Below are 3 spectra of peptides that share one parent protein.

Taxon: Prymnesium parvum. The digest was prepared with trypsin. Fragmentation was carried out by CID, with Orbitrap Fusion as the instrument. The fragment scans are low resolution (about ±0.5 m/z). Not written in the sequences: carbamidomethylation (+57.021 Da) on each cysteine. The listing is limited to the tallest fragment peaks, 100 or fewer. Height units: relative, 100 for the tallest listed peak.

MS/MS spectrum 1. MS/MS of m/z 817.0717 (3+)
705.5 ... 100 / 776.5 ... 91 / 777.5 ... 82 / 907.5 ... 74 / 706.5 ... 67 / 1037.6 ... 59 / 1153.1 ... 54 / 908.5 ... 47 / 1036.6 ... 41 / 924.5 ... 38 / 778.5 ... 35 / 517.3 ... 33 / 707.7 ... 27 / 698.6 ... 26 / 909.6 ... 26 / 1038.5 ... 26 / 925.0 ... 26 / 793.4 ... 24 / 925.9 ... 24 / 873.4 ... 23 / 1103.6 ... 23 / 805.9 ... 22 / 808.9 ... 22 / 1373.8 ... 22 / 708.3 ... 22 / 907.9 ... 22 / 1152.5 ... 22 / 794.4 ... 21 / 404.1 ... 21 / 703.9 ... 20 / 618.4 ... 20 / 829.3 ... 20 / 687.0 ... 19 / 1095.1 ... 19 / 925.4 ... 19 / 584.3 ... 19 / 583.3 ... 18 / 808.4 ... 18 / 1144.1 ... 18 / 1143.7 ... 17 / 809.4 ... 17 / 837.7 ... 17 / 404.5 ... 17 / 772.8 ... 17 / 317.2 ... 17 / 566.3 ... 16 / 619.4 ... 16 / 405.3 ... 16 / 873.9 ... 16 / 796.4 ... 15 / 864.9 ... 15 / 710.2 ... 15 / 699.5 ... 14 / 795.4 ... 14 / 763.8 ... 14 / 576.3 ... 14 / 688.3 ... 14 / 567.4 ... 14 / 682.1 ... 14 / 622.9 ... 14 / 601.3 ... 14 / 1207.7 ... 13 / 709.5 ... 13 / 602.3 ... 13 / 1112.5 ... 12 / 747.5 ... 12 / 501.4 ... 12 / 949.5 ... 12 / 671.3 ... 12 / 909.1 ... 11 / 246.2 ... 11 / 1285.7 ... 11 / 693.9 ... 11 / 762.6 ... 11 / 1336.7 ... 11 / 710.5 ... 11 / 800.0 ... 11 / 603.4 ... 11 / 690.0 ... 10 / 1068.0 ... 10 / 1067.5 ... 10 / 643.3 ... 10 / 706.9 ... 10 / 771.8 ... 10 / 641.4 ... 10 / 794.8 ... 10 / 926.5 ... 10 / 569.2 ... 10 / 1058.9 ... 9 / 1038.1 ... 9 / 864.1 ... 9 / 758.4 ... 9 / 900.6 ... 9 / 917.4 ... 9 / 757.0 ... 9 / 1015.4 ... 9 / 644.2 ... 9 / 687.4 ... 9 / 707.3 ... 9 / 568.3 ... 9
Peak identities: 705.5 -> y7, 776.5 -> y8, 907.5 -> y9, 1036.6 -> y10, 924.5 -> y18^2, 517.3 -> y5, 793.4 -> b7-H2O, 618.4 -> y6, 584.3 -> b5-NH3, 583.3 -> b5-H2O, 317.2 -> y3, 601.3 -> b5, 246.2 -> y2, 758.4 -> y8-H2O
ID: EKNQTPISSEEGLEMASTISAVK
Reliability: very high

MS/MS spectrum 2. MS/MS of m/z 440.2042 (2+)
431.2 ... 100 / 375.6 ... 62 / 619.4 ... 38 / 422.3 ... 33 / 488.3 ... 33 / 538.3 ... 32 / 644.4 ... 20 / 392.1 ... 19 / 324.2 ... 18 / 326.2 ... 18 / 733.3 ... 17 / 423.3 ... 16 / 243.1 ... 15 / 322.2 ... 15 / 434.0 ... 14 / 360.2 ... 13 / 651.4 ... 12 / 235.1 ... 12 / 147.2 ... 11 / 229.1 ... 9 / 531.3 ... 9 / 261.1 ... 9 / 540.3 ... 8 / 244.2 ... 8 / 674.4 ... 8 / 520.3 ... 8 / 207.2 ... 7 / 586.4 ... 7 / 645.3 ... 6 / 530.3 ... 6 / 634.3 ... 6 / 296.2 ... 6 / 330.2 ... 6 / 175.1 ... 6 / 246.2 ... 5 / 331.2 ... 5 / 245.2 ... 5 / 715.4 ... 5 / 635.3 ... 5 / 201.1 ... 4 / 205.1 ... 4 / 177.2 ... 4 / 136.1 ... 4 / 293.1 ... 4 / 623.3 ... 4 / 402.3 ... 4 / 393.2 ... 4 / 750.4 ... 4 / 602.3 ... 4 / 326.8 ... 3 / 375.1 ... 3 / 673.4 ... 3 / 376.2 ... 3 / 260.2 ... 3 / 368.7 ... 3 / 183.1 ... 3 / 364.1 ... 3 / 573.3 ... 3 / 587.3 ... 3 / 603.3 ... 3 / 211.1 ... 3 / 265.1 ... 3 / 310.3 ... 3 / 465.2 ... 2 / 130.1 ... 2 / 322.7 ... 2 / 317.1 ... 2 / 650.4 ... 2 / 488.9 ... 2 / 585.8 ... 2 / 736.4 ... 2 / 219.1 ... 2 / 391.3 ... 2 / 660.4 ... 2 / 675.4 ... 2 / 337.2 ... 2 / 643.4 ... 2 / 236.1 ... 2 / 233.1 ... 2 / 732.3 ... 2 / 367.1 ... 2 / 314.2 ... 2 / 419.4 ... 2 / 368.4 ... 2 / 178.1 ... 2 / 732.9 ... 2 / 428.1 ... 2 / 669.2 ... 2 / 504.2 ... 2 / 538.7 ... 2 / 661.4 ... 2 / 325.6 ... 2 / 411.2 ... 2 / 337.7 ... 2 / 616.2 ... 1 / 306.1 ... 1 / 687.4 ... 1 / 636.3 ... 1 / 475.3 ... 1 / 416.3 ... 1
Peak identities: 431.2 -> parent-H2O^2, 375.6 -> y6^2, 619.4 -> y5, 488.3 -> y4, 392.1 -> b3, 733.3 -> b6, 243.1 -> b2-H2O, 360.2 -> y3, 147.2 -> y1, 229.1 -> y2-NH3, 261.1 -> b2, 520.3 -> b4, 634.3 -> b5, 246.2 -> y2, 393.2 -> b3 13C, 750.4 -> y6, 602.3 -> y5-NH3, 364.1 -> a3
ID: [Acetyl]-SMMQNVK
Reliability: very high

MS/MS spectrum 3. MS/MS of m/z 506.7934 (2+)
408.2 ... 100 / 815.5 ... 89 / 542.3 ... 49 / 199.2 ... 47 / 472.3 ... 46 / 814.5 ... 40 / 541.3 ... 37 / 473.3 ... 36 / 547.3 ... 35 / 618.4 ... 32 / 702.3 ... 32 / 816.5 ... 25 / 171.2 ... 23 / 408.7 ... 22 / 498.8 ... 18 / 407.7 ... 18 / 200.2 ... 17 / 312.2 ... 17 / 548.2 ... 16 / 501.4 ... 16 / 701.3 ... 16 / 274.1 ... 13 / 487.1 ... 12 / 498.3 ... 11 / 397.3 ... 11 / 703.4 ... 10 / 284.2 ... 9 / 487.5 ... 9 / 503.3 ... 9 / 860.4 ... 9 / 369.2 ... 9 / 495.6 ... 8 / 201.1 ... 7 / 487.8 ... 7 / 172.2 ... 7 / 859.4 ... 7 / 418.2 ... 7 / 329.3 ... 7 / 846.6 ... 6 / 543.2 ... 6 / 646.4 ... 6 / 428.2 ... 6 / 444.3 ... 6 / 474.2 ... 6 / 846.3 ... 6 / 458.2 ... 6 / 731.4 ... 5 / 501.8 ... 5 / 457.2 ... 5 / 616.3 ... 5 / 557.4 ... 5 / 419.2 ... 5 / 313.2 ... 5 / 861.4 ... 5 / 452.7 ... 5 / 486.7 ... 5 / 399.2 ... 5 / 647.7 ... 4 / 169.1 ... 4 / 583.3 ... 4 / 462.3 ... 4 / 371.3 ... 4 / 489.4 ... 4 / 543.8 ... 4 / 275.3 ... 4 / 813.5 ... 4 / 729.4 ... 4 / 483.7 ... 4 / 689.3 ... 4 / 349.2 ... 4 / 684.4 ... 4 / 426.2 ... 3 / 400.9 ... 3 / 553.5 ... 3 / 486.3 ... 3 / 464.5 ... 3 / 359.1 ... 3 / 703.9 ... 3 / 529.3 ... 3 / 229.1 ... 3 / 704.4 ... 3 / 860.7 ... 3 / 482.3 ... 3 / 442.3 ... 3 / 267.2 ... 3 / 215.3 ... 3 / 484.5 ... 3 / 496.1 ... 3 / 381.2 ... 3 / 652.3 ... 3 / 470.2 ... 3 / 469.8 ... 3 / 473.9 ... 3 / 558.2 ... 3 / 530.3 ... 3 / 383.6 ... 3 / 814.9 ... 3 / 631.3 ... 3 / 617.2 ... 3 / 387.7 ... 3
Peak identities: 408.2 -> y7^2, 199.2 -> b2, 472.3 -> b4, 814.5 -> y7, 541.3 -> y5, 171.2 -> a2, 498.8 -> parent-NH3^2, 312.2 -> b3, 701.3 -> y6, 284.2 -> a3, 329.3 -> y3-H2O, 426.2 -> y4-H2O
ID: VVLCPPTVK
Reliability: very high

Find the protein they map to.
Uncharacterized protein (AB1Y20_012875, A0AB34ILZ6).

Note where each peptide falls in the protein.
SMMQNVK (2-8), EKNQTPISSEEGLEMASTISAVK (134-156), VVLCPPTVK (178-186).

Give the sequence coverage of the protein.
Out of 196 residues, 39; that is 20%.